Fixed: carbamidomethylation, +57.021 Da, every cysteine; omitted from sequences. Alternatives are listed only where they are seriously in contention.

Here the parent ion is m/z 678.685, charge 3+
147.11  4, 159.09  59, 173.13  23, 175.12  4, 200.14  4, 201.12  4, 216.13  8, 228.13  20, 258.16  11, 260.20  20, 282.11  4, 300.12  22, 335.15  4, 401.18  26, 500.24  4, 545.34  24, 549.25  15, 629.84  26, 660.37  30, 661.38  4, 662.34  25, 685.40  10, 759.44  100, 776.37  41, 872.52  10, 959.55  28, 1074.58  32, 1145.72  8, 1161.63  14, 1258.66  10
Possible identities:
- SKMAMLNPSDSIVDWVLK | 0.99
Modifications: none
From protein: Fumarate hydratase class I (PP_0897, Q88PF3)
Location: 158-175
Order taken from the database: S1-K2, M3-M5, W15-V16
What each peak is: y1 (147.11), W immonium (159.09), int. SI-CO (173.13), int. LN-CO (200.14), int. SI (201.12), b2 (216.13), int. LN (228.13), y2 (260.20), int. PSD-H2O (282.11), int. PSD (300.12), b4-NH3 (401.18), y4 (545.34), b5 (549.25), y11²⁺ (629.84), y5 (660.37), b6 (662.34), y6 (759.44), b7 (776.37), y7 (872.52), y8 (959.55), y9 (1074.58), y10 (1161.63), y11 (1258.66)

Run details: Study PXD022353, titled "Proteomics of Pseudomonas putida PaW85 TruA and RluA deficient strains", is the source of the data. The sample analysed here came from Pseudomonas putida KT2440. The sample: strain: PaW85 (KT2440 isogenic); material: whole cells; genotype: truA deletion; medium: M9 glucose + casamino acids; time: mid-log phase. Proteolysis was carried out with trypsin. Instrument used: LTQ Orbitrap XL.